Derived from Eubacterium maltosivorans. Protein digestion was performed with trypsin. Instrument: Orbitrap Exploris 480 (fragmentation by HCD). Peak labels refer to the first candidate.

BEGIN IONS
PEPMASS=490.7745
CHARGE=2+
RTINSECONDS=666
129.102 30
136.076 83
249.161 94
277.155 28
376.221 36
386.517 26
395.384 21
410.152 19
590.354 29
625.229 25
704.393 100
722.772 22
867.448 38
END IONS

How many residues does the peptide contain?
8 residues long.

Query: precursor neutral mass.
979.534 Da. Working: subtract the proton mass 1.00728 from the m/z, then multiply by 2.

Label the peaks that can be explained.
| m/z | ion |
|---|---|
| 376.221 | y3 +TQK |
| 590.354 | y5 +TL |
| 704.393 | y6 +N |
| 867.448 | y7 +Y |
| 277.155 | b2 +LY |
| 129.102 | y1-H2O |
| 249.161 | a2 |
| 136.076 | immonium Y |

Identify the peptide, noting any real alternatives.
* LYNTLTQK: 99%

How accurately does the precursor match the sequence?
Expected m/z 490.7742; deviation +0.6 ppm.

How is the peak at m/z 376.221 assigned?
m/z 376.221 = y3; the last 3 residues (TQK), charge 1+.

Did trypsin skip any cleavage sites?
No, none.

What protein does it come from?
Cysteine--tRNA ligase (cysS, A0A4P9C7G6), residues 3 to 10.